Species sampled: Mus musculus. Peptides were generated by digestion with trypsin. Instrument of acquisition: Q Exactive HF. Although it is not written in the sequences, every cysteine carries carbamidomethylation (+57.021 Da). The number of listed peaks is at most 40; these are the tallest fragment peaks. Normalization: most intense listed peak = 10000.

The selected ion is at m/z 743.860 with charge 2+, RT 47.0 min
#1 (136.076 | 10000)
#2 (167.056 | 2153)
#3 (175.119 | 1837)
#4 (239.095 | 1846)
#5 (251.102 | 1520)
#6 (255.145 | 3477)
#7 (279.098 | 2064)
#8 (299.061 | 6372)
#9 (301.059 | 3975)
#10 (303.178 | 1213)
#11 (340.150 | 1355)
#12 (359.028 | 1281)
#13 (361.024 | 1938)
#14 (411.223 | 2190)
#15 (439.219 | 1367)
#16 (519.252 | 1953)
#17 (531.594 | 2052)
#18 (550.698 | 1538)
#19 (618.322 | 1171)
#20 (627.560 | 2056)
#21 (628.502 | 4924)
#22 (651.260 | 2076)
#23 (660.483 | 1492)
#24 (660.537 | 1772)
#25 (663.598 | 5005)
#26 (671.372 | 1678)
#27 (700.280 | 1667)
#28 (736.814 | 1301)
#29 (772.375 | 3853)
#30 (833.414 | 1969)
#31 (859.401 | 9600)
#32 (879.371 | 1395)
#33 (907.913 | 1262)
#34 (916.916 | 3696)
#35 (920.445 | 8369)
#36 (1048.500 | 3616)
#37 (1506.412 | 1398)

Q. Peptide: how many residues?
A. 14 amino acid residues.

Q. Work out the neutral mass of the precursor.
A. Using (m/z − 1.00728) × 2, the mass is 1485.705 Da.

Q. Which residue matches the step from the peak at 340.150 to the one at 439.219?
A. A difference of 99.069 is observed; it matches valine (V), residue mass 99.068.

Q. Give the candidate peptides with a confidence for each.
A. [Gln->pyro-Glu]-QLDVQSSQVSEAGR (prob. 99%)

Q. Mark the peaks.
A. 175.119 y1, 303.178 y3, 519.252 y5, 618.322 y6, 833.414 y8, 920.445 y9, 1048.500 y10, 340.150 b3, 439.219 b4, 411.223 a4

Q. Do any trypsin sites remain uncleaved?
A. No missed cleavages.

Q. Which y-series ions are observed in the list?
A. y1, y3, y5, y6, y8, y9 and y10.